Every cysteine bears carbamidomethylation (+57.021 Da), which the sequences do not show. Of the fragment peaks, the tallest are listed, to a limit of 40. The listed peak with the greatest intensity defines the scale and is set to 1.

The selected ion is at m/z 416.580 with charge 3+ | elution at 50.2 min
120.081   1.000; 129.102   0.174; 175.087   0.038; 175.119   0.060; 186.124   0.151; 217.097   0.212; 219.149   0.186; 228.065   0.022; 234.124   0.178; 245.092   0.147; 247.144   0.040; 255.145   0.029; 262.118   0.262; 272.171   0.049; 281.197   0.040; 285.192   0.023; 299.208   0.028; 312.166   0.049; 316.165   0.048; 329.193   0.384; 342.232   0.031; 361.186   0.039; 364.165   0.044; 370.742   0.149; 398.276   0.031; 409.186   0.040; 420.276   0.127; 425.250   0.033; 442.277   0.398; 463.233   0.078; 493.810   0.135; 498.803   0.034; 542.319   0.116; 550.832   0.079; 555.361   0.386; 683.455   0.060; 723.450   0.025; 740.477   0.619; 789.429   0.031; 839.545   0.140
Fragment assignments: 175.119 [y1 +R] | 272.171 [y2 +P] | 329.193 [y3 +G] | 442.277 [y4 +L] | 555.361 [y5 +L] | 683.455 [y6 +K] | 342.232 [y6^2] | 740.477 [y7 +G] | 370.742 [y7^2] | 839.545 [y8 +V] | 420.276 [y8^2] | 493.810 [y9^2 +F] | 550.832 [y10^2 +N] | 262.118 [b2 +FN] | 409.186 [b3 +F] | 255.145 [y2-NH3] | 312.166 [y3-NH3] | 425.250 [y4-NH3] | 723.450 [y7-NH3] | 542.319 [y10-NH3^2] | 245.092 [b2-NH3] | 789.429 [b7-NH3] | 234.124 [a2] | 186.124 [internal-GK] | 219.149 [internal-FV-CO] | 247.144 [internal-FV] | 285.192 [internal-VGK] | 299.208 [internal-GKL] | 361.186 [internal-NFV] | 398.276 [internal-VGKL] | 120.081 [imm F]
Candidates, best first:
1. FNFVGKLLGPR | 0.99
Elemental formula: C60H94N16O13 | Calculated mass: 1246.7186 Da | Explained intensity: 88%

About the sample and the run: The sample was prepared from Homo sapiens. enzyme=trypsin. Ions fragmented via HCD.